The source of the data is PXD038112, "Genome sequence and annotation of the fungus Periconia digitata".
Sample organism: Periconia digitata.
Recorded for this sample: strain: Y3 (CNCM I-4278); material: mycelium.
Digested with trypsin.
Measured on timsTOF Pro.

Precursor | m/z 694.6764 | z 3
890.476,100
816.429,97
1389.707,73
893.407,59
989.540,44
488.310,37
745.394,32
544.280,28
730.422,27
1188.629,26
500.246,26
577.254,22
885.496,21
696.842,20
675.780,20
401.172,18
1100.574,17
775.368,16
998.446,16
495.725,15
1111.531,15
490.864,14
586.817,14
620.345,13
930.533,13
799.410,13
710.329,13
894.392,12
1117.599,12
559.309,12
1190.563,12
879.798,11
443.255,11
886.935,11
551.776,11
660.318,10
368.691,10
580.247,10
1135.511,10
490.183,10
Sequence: SLHPDDVEPYLAANLHYK
How sure: 0.90
Modified residues: none
Chemical formula: C95H140N24O29
Calculated mass: 2081.0218 Da
Precursor mass error: -6.9 ppm
Backbone bonds with an ion: 6 of 17
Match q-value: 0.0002
Protein's organism: Periconia digitata
Neutral mass: 2081.007 Da
Stretches of unproven order: S1-E8, A13-H16, Y17-K18
Matched peaks: y6 (745.394), y7 (816.429), b8 (893.407), b9++ (495.725), b10++ (577.254), b16++ (886.935), y7-NH3 (799.410), y10-NH3++ (586.817), b10-H2O (1135.511), b12-H2O++ (660.318)